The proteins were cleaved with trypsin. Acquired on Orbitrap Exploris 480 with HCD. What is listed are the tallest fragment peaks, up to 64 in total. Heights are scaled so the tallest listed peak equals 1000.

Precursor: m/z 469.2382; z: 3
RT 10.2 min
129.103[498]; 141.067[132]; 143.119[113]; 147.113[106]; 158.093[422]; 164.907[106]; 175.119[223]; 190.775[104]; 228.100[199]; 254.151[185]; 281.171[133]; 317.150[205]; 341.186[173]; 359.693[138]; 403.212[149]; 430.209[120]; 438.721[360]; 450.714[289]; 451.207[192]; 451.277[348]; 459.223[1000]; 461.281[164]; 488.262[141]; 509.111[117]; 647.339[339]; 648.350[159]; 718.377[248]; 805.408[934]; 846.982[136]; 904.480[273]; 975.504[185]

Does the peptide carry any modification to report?
No, none.

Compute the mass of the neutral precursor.
A neutral mass of 1404.693 Da follows from (m/z − 1.00728) × 3.

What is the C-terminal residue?
Lysine [K].

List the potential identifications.
NASSAAVSAADAKDK, probability 99%

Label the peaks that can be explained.
129.103 = y1-H2O, 147.113 = y1, 158.093 = a2, 317.150 = int(ASSA), 359.693 = y7^2+, 403.212 = y8^2+, 461.281 = y4, 488.262 = y10^2+, 647.339 = y6, 718.377 = y7, 805.408 = y8, 904.480 = y9, 975.504 = y10